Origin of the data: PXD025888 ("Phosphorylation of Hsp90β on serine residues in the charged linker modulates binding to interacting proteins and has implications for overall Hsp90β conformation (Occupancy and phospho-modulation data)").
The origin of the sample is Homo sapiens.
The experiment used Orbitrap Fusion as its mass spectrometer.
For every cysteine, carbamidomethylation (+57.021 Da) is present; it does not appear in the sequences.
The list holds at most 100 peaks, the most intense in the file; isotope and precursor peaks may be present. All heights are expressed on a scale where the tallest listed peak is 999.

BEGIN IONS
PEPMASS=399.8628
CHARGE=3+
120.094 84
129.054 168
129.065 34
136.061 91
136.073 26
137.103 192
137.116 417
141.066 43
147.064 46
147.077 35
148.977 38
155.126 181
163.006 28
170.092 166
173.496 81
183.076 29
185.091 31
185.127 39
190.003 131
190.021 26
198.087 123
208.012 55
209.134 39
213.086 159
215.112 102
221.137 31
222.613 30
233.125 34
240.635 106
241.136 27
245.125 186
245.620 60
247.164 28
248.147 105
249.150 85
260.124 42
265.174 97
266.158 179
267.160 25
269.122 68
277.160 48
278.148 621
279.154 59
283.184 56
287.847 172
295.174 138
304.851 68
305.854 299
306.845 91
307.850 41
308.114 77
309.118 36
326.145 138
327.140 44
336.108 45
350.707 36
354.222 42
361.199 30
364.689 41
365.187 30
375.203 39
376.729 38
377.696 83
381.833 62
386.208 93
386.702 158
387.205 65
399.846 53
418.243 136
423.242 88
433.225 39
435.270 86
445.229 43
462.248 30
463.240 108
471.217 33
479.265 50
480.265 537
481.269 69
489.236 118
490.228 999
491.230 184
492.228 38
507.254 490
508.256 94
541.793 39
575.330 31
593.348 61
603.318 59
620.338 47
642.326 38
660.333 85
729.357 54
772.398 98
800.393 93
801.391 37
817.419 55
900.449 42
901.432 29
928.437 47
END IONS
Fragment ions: [(155.126, "y1+ +K[+8.0142]"), (283.184, "y2+ +Q"), (354.222, "y3+ +A"), (295.174, "b2+ +QR[+10.0083]"), (507.254, "b4+ +PD"), (620.338, "b5+ +L"), (137.116, "y1-H2O+"), (265.174, "y2-H2O+"), (266.158, "y2-NH3+"), (423.242, "y4-H3PO4+"), (480.265, "y5-H3PO4+"), (240.635, "y5-H3PO4++"), (593.348, "y6-H3PO4+"), (277.160, "b2-H2O+"), (278.148, "b2-NH3+"), (375.203, "b3-NH3+"), (490.228, "b4-NH3+"), (245.125, "b4-H2O++"), (245.620, "b4-NH3++"), (660.333, "b6-NH3+"), (817.419, "b8-H3PO4+"), (479.265, "a4+"), (185.091, "int(PD-CO)"), (213.086, "int(PD)"), (241.136, "y5-H3PO4++ isotope"), (267.160, "y2-NH3+ isotope"), (279.154, "b2-NH3+ isotope"), (481.269, "y5-H3PO4+ isotope"), (491.230, "b4-NH3+ isotope"), (492.228, "b4-NH3+ 2nd isotope"), (508.256, "b4+ isotope")]
Best hit: QR[+10.0083]PDLGS[+79.9663]AQK[+8.0142]
Reliability: 0.99
Modified residues: a heavy SILAC label on R2, phosphorylation on S7 and a heavy SILAC label on K10; Molecular formula: C33[13C]12H79N10[15N]6O19P; Intensity explained: 52%; Bond coverage: 6 of 9; Stretches of unproven order: Q1-R2, P3-D4, G6-S7